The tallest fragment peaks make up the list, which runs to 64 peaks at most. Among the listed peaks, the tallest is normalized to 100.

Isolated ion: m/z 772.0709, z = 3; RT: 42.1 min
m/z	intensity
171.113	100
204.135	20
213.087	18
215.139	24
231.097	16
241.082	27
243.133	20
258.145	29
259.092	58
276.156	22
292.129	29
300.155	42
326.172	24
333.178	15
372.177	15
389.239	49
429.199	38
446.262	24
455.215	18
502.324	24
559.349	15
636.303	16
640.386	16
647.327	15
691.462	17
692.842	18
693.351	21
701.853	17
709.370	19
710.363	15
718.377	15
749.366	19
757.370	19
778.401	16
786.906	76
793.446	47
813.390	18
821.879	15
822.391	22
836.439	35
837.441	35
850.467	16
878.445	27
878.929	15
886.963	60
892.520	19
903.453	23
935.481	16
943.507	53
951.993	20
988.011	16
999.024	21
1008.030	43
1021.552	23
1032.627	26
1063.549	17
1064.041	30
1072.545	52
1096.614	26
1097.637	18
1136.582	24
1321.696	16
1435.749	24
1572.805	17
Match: GLEEITVHNK(+57.02)DEVYQILEK - 70%
Peak identities:
171.113	100	b2
204.135	20	unassigned
213.087	18	unassigned
215.139	24	internal IT
231.097	16	internal EE-CO
241.082	27	internal EE-H2O
243.133	20	internal LE
258.145	29	y2-H2O
259.092	58	internal EE
276.156	22	y2
292.129	29	internal YQ
300.155	42	b3
326.172	24	unassigned
333.178	15	unassigned
372.177	15	internal LEE
389.239	49	y3
429.199	38	b4
446.262	24	unassigned
455.215	18	unassigned
502.324	24	y4
559.349	15	unassigned
636.303	16	unassigned
640.386	16	unassigned
647.327	15	b11++
691.462	17	unassigned
692.842	18	unassigned
693.351	21	unassigned
701.853	17	unassigned
709.370	19	y11-H2O++
710.363	15	unassigned
718.377	15	y11++
749.366	19	unassigned
757.370	19	unassigned
778.401	16	y12-NH3++
786.906	76	y12++
793.446	47	y6
813.390	18	unassigned
821.879	15	unassigned
822.391	22	unassigned
836.439	35	y13++
837.441	35	unassigned
850.467	16	unassigned
878.445	27	y14-NH3++
878.929	15	unassigned
886.963	60	y14++
892.520	19	y7
903.453	23	unassigned
935.481	16	unassigned
943.507	53	y15++
951.993	20	unassigned
988.011	16	unassigned
999.024	21	y16-H2O++
1008.030	43	y16++
1021.552	23	y8
1032.627	26	unassigned
1063.549	17	y17-H2O++
1064.041	30	y17-NH3++
1072.545	52	y17++
1096.614	26	unassigned
1097.637	18	unassigned
1136.582	24	y9
1321.696	16	y10
1435.749	24	y11
1572.805	17	y12

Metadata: Species sampled: Homo sapiens. Sample conditions: strain: HEK293T; material: cells; treatment: paclitaxel (mitotic arrest); time: mitosis; medium: DMEM with 10% fetal bovine serum; extract: anti-FLAG immunoprecipitation, in-gel digest. The digestion used trypsin. Tandem mass spectra were obtained on Q Exactive HF by means of HCD fragmentation.